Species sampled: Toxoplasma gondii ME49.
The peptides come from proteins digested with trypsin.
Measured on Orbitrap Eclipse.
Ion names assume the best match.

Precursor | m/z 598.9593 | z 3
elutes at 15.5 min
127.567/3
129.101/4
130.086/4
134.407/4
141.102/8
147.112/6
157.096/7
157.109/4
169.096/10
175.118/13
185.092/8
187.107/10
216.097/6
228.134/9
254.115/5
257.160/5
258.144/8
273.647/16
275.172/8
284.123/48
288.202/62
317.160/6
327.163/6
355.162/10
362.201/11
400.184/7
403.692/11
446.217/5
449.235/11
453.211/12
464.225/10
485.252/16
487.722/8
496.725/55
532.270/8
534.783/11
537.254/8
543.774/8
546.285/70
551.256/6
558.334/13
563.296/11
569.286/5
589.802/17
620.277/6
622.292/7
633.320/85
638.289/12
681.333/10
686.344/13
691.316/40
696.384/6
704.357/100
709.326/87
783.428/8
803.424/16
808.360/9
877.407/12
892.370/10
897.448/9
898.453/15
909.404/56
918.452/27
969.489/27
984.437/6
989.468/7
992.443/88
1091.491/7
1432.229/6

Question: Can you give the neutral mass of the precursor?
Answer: In daltons, 1793.856, from (m/z − 1.00728) × 3.

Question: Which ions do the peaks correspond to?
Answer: 147.11 is y1, 275.17 is y2, 362.20 is y3, 449.24 is y4, 546.29 is y5, 273.65 is y5(2+), 633.32 is y6, 317.16 is y6(2+), 704.36 is y7, 803.42 is y8, 918.45 is y9, 543.77 is y11(2+), 185.09 is b2, 327.16 is b4, 464.23 is b5, 551.26 is b6, 638.29 is b7, 709.33 is b8, 355.16 is b8(2+), 403.69 is b9(2+), 877.41 is b10, 992.44 is b11, 496.73 is b11(2+), 129.10 is y1-H2O, 130.09 is y1-NH3, 257.16 is y2-H2O, 258.14 is y2-NH3, 686.34 is y7-H2O, 446.22 is b5-H2O, 620.28 is b7-H2O, 691.32 is b8-H2O, 487.72 is b11-H2O(2+), 537.25 is b12-H2O(2+), 157.10 is a2, 228.13 is a3, 681.33 is a8, 141.10 is internal-PA-CO, 169.10 is internal-PA, 216.10 is internal-SQ, 284.12 is internal-PAD, 400.18 is internal-PSSQ

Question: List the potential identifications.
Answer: {"SPAAHSSAPADVASPSSQK": "firm, 99%"}

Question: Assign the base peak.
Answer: m/z 704.357 is due to y7, that is, the last 7 residues (ASPSSQK), charge 1+.

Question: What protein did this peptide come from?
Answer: GYF domain-containing protein (TGME49_298610, A0A125YK80), residues 85 to 103.

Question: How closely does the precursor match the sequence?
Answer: Taking 598.9587 as the calculated m/z, the error equals +0.9 ppm.

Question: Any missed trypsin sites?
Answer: Zero missed sites.